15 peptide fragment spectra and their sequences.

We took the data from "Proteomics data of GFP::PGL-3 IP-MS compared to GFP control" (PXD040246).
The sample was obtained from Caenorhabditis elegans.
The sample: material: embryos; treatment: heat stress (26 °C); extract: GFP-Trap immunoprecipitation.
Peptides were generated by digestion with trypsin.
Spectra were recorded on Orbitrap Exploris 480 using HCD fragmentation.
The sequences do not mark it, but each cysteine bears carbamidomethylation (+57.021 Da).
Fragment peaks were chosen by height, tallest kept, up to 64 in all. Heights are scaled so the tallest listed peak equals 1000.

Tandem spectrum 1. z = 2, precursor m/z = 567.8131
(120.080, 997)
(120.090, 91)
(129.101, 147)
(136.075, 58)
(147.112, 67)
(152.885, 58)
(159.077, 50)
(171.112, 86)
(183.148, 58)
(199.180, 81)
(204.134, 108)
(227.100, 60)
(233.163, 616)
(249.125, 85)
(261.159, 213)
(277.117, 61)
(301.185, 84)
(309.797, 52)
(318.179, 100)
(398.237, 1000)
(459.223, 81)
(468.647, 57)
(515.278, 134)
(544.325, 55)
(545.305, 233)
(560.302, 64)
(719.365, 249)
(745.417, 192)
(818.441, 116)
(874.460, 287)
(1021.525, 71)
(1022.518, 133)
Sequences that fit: {"LFESLFPPGK": "confident"}
Modified residues: none; Observed mass: 1133.612 Da
Fragment ions: 120.080: immonium F | 129.101: y_1-H2O | 147.112: y_1 | 204.134: y_2 | 233.163: a_2 | 261.159: b_2 | 277.117: FE internal | 301.185: y_3 | 398.237: y_4 | 459.223: b_4-H2O | 545.305: y_5 | 719.365: b_6-H2O | 745.417: y_7 | 874.460: y_8 | 1021.525: y_9

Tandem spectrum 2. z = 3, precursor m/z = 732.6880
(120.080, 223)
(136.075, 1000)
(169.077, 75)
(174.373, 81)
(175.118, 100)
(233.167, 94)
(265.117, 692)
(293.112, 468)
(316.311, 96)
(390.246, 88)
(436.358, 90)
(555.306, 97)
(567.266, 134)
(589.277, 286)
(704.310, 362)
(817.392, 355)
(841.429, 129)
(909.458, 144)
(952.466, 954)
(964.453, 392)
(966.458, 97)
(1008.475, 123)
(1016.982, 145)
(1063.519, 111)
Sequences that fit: {"YESTDRPGINVFIDNWNR": "fairly confident"}
Modified residues: none; Observed mass: 2195.042 Da
Fragment ions: 120.080: immonium F | 136.075: immonium Y | 175.118: y_1 | 265.117: a_2 | 293.112: b_2 | 567.266: b_10++ | 589.277: y_4 | 704.310: y_5 | 817.392: y_6 | 952.466: y_16++ | 964.453: y_7 | 1008.475: y_17-NH3++ | 1016.982: y_17++ | 1063.519: y_8

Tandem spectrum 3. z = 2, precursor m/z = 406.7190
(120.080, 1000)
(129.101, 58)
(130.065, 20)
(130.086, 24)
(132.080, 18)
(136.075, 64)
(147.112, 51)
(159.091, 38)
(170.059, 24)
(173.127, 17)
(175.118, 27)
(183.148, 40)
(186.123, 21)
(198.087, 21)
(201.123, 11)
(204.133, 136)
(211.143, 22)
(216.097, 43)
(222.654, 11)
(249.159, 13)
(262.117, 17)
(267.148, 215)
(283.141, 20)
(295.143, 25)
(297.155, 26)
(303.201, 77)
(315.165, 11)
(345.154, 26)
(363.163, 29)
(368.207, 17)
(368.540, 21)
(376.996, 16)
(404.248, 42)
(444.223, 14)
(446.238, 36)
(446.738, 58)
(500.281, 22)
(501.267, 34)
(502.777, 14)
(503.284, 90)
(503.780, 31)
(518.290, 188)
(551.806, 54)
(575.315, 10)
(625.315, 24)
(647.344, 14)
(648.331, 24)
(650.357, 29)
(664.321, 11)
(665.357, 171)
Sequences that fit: {"FFNTVGK": "confident"}
Modified residues: none; Observed mass: 811.423 Da
Fragment ions: 120.080: immonium F | 129.101: y_1-H2O | 130.086: y_1-NH3 | 147.112: y_1 | 173.127: TV-CO internal | 186.123: y_2-H2O | 198.087: NT-H2O internal | 201.123: TV internal | 204.133: y_2 | 216.097: NT internal | 262.117: FN internal | 267.148: a_2 | 295.143: b_2 | 297.155: NTV-H2O internal | 303.201: y_3 | 315.165: NTV internal | 345.154: FNT-H2O internal | 363.163: FNT internal | 404.248: y_4 | 500.281: y_5-H2O | 501.267: y_5-NH3 | 518.290: y_5 | 647.344: y_6-H2O | 648.331: y_6-NH3 | 665.357: y_6

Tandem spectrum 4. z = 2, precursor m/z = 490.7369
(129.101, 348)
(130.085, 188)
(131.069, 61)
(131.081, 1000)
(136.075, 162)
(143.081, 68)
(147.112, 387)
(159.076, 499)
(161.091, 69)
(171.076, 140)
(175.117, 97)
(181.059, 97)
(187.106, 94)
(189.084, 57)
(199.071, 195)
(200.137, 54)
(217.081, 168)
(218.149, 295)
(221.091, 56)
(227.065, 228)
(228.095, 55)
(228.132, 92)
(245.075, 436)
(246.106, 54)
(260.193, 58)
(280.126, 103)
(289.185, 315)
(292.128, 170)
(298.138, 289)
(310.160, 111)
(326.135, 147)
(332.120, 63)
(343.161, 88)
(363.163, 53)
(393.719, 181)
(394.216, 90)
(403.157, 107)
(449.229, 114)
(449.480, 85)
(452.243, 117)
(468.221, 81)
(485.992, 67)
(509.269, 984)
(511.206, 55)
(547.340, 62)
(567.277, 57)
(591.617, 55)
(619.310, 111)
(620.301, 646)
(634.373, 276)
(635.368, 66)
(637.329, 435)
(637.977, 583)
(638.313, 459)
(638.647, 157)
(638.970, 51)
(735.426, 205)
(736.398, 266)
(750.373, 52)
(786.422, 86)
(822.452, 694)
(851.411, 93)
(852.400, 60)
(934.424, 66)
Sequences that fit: {"EDVQGYAAK": "confident"}
Modified residues: none; Observed mass: 979.459 Da
Fragment ions: 129.101: y_1-H2O | 130.085: y_1-NH3 | 136.075: immonium Y | 147.112: y_1 | 200.137: y_2-H2O | 217.081: a_2 | 218.149: y_2 | 227.065: b_2-H2O | 245.075: b_2 | 289.185: y_3 | 292.128: GYA internal | 326.135: b_3-H2O | 343.161: DVQ internal | 363.163: GYAA internal | 452.243: y_4 | 509.269: y_5 | 511.206: b_5-H2O | 620.301: y_6-NH3 | 637.329: y_6 | 736.398: y_7 | 851.411: y_8

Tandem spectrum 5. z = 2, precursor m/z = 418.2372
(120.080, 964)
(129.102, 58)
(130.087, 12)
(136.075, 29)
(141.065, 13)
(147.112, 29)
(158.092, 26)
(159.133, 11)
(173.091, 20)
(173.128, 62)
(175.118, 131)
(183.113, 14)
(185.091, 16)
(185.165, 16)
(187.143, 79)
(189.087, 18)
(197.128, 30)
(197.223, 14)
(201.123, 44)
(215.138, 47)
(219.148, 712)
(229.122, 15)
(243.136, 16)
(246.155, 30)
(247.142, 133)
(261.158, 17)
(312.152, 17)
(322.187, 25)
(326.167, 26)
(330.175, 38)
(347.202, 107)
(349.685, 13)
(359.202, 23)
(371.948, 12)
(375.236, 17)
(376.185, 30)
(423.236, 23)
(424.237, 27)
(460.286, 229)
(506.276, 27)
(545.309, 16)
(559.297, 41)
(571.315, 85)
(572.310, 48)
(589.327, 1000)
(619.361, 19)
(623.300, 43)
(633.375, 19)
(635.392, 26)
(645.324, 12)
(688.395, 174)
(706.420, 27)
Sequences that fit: {"FVEITAR": "confident"}
Modified residues: none; Observed mass: 834.460 Da
Fragment ions: 120.080: immonium F | 158.092: y_1-NH3 | 173.091: TA internal | 175.118: y_1 | 187.143: IT-CO internal | 197.128: IT-H2O internal | 215.138: IT internal | 219.148: a_2 | 246.155: y_2 | 247.142: b_2 | 330.175: y_3-NH3 | 347.202: y_3 | 376.185: b_3 | 460.286: y_4 | 571.315: y_5-H2O | 572.310: b_5-H2O | 589.327: y_5 | 688.395: y_6

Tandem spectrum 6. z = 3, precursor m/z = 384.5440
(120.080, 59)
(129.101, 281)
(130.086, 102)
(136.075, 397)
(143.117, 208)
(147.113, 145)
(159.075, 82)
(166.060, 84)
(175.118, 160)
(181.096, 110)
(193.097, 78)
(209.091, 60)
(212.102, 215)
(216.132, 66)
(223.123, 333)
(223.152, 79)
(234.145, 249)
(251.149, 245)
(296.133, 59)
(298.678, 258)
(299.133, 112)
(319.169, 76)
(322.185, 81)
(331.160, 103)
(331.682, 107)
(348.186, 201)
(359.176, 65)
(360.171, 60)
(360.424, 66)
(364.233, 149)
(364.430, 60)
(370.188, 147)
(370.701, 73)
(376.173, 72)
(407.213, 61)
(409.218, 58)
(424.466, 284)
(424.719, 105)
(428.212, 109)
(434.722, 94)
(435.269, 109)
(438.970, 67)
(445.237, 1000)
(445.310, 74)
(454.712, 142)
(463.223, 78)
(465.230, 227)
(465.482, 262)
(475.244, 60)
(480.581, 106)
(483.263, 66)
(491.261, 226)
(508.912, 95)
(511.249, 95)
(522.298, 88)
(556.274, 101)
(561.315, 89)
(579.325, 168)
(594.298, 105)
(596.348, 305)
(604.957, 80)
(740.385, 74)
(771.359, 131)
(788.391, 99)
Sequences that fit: {"ILHASGQPNSK": "confident"}
Modified residues: none; Observed mass: 1150.610 Da
Fragment ions: 129.101: y_1-H2O | 130.086: y_1-NH3 | 147.113: y_1 | 216.132: y_2-H2O | 223.123: y_4++ | 234.145: y_2 | 296.133: HAS internal | 299.133: PNS internal | 322.185: LHA internal | 331.160: y_3-NH3 | 348.186: y_3 | 359.176: y_7++ | 364.233: b_3 | 409.218: LHAS internal | 428.212: y_4-NH3 | 435.269: b_4 | 445.237: y_4 | 454.712: y_9-NH3++ | 463.223: y_9++ | 511.249: y_10-NH3++ | 522.298: b_5 | 556.274: y_5-NH3 | 561.315: b_6-H2O | 579.325: b_6 | 771.359: y_8-NH3 | 788.391: y_8

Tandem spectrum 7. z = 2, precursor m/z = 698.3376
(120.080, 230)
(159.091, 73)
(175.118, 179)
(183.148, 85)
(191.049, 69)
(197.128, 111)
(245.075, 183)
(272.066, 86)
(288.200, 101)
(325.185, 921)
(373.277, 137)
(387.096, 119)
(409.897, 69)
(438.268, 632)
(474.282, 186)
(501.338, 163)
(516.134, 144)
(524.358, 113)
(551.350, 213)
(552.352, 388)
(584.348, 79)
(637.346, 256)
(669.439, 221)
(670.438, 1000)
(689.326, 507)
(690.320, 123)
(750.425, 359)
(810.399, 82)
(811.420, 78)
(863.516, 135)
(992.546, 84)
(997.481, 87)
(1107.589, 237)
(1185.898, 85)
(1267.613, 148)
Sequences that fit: {"QCDEILYWIR": "confident"}
Modified residues: only the fixed ones; Observed mass: 1394.661 Da
Fragment ions: 159.091: immonium W | 175.118: y_1 | 272.066: b_2-NH3 | 288.200: y_2 | 387.096: b_3-NH3 | 474.282: y_3 | 516.134: b_4-NH3 | 637.346: y_4 | 689.326: p-H2O++ | 750.425: y_5 | 863.516: y_6 | 992.546: y_7 | 1107.589: y_8 | 1267.613: y_9

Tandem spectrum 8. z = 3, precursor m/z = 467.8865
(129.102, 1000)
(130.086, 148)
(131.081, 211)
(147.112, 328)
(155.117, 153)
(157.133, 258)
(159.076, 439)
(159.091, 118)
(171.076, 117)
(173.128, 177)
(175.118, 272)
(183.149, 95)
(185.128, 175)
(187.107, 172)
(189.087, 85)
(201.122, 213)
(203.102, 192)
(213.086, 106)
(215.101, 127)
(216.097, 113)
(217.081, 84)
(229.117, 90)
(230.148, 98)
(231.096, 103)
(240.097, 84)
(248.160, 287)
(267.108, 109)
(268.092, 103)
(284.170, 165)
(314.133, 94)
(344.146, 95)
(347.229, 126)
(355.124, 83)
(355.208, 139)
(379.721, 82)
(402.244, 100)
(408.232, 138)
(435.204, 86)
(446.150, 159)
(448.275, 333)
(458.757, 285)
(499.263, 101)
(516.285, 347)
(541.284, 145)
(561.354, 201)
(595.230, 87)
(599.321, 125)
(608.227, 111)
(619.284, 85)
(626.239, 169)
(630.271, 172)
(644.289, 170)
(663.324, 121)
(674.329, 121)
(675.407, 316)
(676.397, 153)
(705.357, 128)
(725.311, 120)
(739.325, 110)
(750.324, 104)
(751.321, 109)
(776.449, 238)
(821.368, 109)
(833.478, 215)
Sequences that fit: {"EHTEELM[Oxidation]NNIR": "fairly confident"}
Modified residues: oxidation on M7; Observed mass: 1400.638 Da
Fragment ions: 175.118: y_1 | 240.097: b_4-H2O++ | 267.108: b_2 | 402.244: y_3 | 499.263: y_4-NH3 | 516.285: y_4 | 599.321: y_5-CH4SO | 608.227: b_5-H2O | 626.239: b_5 | 663.324: y_5 | 739.325: b_6

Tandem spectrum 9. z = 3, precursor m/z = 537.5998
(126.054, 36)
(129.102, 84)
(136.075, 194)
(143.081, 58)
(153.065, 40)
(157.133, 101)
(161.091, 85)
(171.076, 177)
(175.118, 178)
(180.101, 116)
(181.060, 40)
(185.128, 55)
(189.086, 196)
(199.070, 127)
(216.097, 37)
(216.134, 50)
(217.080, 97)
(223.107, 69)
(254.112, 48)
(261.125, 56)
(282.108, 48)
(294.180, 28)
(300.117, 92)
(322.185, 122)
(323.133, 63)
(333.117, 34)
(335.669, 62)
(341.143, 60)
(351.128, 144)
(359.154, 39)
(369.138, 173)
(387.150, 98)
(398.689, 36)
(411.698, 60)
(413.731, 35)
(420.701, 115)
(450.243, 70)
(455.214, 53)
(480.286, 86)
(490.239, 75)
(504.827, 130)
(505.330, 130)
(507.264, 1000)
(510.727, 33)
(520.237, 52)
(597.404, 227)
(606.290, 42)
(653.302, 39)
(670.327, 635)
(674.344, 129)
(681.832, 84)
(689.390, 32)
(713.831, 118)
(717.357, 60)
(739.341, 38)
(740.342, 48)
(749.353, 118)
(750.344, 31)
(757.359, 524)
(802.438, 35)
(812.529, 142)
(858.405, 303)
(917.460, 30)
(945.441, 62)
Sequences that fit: {"IASQM[Oxidation]FDKPSTVDR": "confident"}
Modified residues: oxidation on M5; Observed mass: 1609.778 Da
Fragment ions: 157.133: a_2 | 175.118: y_1 | 185.128: b_2 | 606.290: y_10++ | 670.327: y_11++ | 674.344: y_6 | 681.832: y_12-CH4SO++ | 713.831: y_12++ | 740.342: y_13-H2O++ | 749.353: y_13++ | 802.438: y_7 | 917.460: y_8

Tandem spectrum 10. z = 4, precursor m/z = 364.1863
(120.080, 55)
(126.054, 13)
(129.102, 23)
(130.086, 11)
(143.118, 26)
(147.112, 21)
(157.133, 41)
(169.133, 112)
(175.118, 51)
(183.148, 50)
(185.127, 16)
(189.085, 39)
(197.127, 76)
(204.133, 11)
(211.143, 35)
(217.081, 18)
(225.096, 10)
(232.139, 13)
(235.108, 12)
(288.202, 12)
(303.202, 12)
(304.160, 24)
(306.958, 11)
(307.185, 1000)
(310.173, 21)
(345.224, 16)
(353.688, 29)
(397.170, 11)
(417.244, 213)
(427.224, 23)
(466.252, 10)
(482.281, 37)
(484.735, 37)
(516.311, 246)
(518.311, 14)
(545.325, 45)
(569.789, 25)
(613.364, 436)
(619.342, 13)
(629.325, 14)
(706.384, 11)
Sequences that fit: {"VSEGIDFSHHLGR": "fairly confident"}
Modified residues: none; Observed mass: 1452.716 Da
Fragment ions: 120.080: immonium F | 175.118: y_1 | 232.139: y_2 | 310.173: y_5++ | 345.224: y_3 | 353.688: y_6++ | 427.224: y_7++ | 482.281: y_4 | 484.735: y_8++ | 569.789: y_10++ | 619.342: y_5

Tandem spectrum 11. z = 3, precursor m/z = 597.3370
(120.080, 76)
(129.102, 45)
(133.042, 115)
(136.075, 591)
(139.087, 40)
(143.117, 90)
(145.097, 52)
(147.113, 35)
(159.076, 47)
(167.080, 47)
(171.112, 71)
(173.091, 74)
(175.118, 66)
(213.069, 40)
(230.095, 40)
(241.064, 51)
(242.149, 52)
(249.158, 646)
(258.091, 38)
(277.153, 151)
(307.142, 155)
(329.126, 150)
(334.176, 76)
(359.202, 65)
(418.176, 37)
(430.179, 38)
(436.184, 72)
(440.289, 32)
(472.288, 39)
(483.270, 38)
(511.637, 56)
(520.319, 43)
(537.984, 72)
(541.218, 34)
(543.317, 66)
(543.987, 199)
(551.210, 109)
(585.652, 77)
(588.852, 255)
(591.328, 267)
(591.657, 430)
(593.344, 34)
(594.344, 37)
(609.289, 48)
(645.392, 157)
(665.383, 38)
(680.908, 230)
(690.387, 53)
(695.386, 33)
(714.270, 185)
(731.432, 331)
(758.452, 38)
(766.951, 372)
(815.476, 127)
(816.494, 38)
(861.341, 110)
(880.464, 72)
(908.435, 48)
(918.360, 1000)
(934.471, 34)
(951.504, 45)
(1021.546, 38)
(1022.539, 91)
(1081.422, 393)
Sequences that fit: {"CPATAIHVVSVLRPNR": "fairly confident"}
Modified residues: only the fixed ones; Observed mass: 1788.989 Da
Fragment ions: 133.042: a_1 | 175.118: y_1 | 230.095: a_2 | 258.091: b_2 | 329.126: b_3 | 511.637: y_14+++ | 520.319: y_9++ | 543.987: y_15+++ | 588.852: y_10++ | 591.328: p-H2O+++ | 591.657: p-NH3+++ | 645.392: y_11++ | 680.908: y_12++ | 731.432: y_13++ | 766.951: y_14++ | 815.476: y_15++

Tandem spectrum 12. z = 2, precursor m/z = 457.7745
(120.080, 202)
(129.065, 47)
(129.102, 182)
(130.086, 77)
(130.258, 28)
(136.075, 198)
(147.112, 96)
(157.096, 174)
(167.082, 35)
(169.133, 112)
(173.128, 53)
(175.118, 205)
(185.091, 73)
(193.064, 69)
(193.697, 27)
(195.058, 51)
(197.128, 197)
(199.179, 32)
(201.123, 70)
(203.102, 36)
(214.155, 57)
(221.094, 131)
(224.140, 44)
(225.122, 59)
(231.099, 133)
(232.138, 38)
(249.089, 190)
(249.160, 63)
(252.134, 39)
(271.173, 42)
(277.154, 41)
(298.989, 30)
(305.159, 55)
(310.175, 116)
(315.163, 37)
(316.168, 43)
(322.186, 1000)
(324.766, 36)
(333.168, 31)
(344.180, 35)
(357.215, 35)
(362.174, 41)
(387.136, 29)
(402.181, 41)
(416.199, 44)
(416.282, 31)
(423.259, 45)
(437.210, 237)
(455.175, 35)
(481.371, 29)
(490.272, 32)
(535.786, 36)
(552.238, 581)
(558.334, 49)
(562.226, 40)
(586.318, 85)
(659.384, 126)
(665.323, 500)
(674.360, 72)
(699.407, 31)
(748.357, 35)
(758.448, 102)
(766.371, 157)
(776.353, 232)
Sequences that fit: {"GVVTVNIGR": "fairly confident"}
Modified residues: none; Observed mass: 913.534 Da
Fragment ions: 129.102: a_2 | 157.096: b_2 | 175.118: y_1 | 232.138: y_2 | 357.215: b_4 | 558.334: y_5 | 659.384: y_6 | 758.448: y_7

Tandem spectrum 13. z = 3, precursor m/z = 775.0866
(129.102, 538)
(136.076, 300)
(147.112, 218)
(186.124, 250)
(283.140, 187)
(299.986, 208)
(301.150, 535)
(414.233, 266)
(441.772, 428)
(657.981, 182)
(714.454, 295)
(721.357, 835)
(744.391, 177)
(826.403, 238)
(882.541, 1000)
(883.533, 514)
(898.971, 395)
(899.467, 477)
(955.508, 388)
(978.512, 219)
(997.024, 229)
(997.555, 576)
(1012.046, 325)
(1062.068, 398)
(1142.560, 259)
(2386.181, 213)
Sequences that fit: {"NSVLLHEQGYGKDPAGLAAAAIK": "fairly confident"}
Modified residues: none; Observed mass: 2322.238 Da
Fragment ions: 129.102: y_1-H2O | 136.076: immonium Y | 147.112: y_1 | 186.124: GK internal | 283.140: b_3-H2O | 301.150: b_3 | 414.233: b_4 | 441.772: y_10++ | 714.454: y_8 | 721.357: b_13++ | 882.541: y_10 | 898.971: y_18++ | 899.467: y_18++ 13C | 955.508: y_19++ | 978.512: b_9 | 997.024: b_20++ | 997.555: y_11 | 1012.046: y_20++

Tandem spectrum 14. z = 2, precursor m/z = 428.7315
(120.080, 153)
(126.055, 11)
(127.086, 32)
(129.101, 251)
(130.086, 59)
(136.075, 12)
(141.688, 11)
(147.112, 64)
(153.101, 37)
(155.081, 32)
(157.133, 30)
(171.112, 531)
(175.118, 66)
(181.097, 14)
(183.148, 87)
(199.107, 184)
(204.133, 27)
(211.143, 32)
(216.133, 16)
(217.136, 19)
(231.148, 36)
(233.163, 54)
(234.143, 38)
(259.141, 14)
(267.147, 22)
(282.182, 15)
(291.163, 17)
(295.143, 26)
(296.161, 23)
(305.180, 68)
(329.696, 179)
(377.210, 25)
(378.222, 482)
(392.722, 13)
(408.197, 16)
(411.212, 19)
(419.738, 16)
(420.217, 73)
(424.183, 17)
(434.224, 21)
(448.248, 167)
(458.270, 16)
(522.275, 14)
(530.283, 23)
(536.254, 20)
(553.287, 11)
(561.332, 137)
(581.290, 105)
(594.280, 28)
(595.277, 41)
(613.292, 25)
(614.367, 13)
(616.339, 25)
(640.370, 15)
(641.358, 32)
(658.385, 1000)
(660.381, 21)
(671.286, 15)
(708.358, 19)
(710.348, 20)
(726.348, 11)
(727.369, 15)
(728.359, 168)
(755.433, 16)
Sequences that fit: {"KFFEASK": "confident"}
Modified residues: none; Observed mass: 855.448 Da
Fragment ions: 120.080: immonium F | 129.101: y_1-H2O | 130.086: y_1-NH3 | 147.112: y_1 | 216.133: y_2-H2O | 234.143: y_2 | 259.141: b_2-NH3 | 305.180: y_3 | 420.217: p-NH3++ | 434.224: y_4 | 581.290: y_5 | 710.348: b_6 | 728.359: y_6

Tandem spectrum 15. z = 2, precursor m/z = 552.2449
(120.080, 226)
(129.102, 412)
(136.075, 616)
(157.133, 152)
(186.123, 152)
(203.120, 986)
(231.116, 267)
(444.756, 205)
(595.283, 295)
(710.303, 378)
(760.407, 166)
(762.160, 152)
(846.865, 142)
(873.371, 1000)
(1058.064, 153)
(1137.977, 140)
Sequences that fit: {"MVYDFSEGR": "fairly confident"}
Modified residues: none; Observed mass: 1102.475 Da
Fragment ions: 120.080: immonium F | 136.075: immonium Y | 203.120: a_2 | 231.116: b_2 | 595.283: y_5 | 710.303: y_6 | 873.371: y_7